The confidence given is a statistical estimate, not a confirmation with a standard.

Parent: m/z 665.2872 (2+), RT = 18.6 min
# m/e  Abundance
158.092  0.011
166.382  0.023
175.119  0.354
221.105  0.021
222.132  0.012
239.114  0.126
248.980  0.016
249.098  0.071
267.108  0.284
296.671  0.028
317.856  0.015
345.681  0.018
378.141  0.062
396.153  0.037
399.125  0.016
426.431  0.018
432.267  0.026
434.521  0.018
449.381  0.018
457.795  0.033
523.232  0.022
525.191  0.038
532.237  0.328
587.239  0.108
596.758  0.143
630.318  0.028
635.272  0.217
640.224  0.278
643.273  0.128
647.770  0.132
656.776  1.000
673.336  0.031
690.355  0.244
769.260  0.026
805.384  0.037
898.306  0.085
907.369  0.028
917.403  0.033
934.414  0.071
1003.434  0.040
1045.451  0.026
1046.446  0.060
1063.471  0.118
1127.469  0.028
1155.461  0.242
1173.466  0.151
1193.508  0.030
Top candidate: HEEEDEETRR [secure]
PTMs: none
Formula: C51H80N18O24
Explained intensity: 78%
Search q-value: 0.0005
Order taken from the database: T8-R9
Peak annotations: 158.092 y1-17, 175.119 y1, 239.114 a2, 249.098 b2-18, 267.108 b2, 345.681 y5(2+), 378.141 b3-18, 396.153 b3, 432.267 y3, 523.232 y8-18(2+), 525.191 b4, 532.237 y8(2+), 596.758 y9(2+), 640.224 b5, 656.776 parent-17(2+), 673.336 y5-17, 690.355 y5, 769.260 b6, 805.384 y6, 898.306 b7, 917.403 y7-17, 934.414 y7, 1045.451 y8-18, 1046.446 y8-17, 1063.471 y8, 1127.469 a9, 1155.461 b9

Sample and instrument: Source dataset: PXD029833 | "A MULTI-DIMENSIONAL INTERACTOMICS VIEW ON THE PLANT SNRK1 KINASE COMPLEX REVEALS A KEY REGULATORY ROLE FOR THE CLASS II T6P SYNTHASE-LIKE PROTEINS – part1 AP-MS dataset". This one is from Arabidopsis thaliana. The proteins were cleaved with trypsin.